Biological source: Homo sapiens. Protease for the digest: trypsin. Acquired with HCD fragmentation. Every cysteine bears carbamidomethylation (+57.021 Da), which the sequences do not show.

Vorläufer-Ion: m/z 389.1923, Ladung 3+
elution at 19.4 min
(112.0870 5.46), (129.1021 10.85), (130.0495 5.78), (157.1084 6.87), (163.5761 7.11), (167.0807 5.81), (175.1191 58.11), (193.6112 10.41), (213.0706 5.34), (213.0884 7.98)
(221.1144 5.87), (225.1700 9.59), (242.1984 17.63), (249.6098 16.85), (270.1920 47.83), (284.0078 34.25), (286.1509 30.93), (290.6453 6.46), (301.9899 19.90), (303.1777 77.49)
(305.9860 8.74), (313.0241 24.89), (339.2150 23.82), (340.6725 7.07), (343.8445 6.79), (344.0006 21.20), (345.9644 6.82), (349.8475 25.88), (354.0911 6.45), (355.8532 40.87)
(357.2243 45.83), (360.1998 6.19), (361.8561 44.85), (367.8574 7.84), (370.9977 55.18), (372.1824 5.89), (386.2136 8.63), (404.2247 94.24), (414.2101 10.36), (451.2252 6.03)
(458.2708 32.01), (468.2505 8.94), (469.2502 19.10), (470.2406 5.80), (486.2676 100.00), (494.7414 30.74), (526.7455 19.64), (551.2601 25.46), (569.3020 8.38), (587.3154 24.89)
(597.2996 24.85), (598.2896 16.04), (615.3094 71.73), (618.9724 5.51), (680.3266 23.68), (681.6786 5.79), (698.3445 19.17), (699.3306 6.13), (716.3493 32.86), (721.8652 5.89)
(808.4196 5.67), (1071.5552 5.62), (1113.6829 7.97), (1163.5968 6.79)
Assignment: RLSEEM(+15.99)TQR, high, 99%
PTMs: oxidation on M6 | Precursor error: -0.6 ppm | Source protein: Vacuolar protein-sorting-associated protein 36 (VPS36, Q86VN1) | Protein positions: 121-129 | Organism: Homo sapiens | Measured neutral mass: 1164.555 Da
Fragment assignments: [(486.2676, "b4"), (404.2247, "y3"), (303.1777, "y2"), (615.3094, "b5"), (175.1191, "y1"), (270.1920, "b2"), (357.2243, "b3"), (458.2708, "a4"), (286.1509, "y2-NH3"), (551.2601, "y4"), (587.3154, "a5"), (597.2996, "b5-H2O"), (339.2150, "b3-H2O"), (698.3445, "b6-CH4SO"), (242.1984, "a2"), (193.6112, "y3-H2O++"), (386.2136, "y3-H2O"), (367.8574, "parent-CH4SO+++"), (157.1084, "y1-H2O"), (112.0870, "R-NH3 immonium")]